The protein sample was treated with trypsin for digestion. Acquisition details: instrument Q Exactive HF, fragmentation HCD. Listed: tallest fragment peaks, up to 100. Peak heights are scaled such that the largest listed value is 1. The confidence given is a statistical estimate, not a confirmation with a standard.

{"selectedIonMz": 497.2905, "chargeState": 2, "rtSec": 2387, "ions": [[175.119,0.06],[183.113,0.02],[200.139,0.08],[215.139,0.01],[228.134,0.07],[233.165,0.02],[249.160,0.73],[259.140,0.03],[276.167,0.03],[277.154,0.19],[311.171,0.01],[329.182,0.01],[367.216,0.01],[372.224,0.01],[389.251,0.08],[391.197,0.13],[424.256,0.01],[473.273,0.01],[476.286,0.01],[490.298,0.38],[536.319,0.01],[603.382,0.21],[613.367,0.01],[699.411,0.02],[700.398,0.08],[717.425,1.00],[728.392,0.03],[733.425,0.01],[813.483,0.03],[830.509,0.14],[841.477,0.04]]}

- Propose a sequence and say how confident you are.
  {"YLNITLTR": "99%"}

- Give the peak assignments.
  175.119: y1 +R | 276.167: y2 +T | 389.251: y3 +L | 490.298: y4 +T | 603.382: y5 +I | 717.425: y6 +N | 830.509: y7 +L | 277.154: b2 +YL | 391.197: b3 +N | 372.224: y3-NH3 | 473.273: y4-NH3 | 699.411: y6-H2O | 813.483: y7-NH3 | 700.398: b6-H2O | 249.160: a2 | 200.139: int LN-CO | 215.139: int IT | 228.134: int LN | 311.171: int NIT-H2O | 329.182: int NIT